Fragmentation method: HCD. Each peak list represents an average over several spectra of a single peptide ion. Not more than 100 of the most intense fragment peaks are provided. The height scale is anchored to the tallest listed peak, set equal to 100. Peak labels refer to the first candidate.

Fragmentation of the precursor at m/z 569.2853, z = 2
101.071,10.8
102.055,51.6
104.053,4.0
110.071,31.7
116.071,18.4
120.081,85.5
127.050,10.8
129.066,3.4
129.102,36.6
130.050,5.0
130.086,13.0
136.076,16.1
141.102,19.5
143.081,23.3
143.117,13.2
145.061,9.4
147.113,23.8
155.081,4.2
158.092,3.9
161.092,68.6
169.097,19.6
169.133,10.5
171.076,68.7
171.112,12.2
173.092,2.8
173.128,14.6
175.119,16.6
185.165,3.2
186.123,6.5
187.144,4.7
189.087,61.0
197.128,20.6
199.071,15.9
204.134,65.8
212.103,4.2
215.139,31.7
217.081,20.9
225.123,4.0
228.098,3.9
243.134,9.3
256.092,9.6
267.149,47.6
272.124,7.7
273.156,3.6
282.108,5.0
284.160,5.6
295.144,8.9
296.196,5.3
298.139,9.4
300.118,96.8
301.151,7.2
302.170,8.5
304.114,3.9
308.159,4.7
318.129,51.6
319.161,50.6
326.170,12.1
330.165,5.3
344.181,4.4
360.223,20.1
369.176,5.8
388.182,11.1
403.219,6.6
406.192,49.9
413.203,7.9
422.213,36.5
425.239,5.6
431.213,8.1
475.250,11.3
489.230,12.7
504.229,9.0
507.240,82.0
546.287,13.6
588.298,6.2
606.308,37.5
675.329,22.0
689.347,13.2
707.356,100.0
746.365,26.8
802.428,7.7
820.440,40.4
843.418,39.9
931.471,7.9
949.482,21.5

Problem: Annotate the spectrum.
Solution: 147.113 = y1 +K, 204.134 = y2 +G, 319.161 = y3 +N[Deamidated], 406.192 = y4 +S, 507.240 = y5 +T, 606.308 = y6 +V, 707.356 = y7 +T, 820.440 = y8 +I, 949.482 = y9 +E, 189.087 = b2 +TS, 318.129 = b3 +E, 431.213 = b4 +I, 129.102 = y1-H2O, 130.086 = y1-NH3, 186.123 = y2-H2O, 301.151 = y3-H2O, 388.182 = y4-H2O, 489.230 = y5-H2O, 588.298 = y6-H2O, 295.144 = y6-NH3 2+, 689.347 = y7-H2O, 802.428 = y8-H2O, 931.471 = y9-H2O, 171.076 = b2-H2O, 300.118 = b3-H2O, 413.203 = b4-H2O, 161.092 = a2, 403.219 = a4, 187.144 = int IT-CO, 197.128 = int IT-H2O, 199.071 = int SE-H2O, 215.139 = int IT, 217.081 = int SE, 225.123 = int EI-H2O, 243.134 = int EI, 284.160 = int TVT-H2O, 302.170 = int TVT, 304.114 = int TSN[Deamidated], 326.170 = int EIT-H2O, 330.165 = int SEI, 344.181 = int EIT, 102.055 = imm. E

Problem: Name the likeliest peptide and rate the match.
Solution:
#1 TSEITVTSN[Deamidated]GK [confident]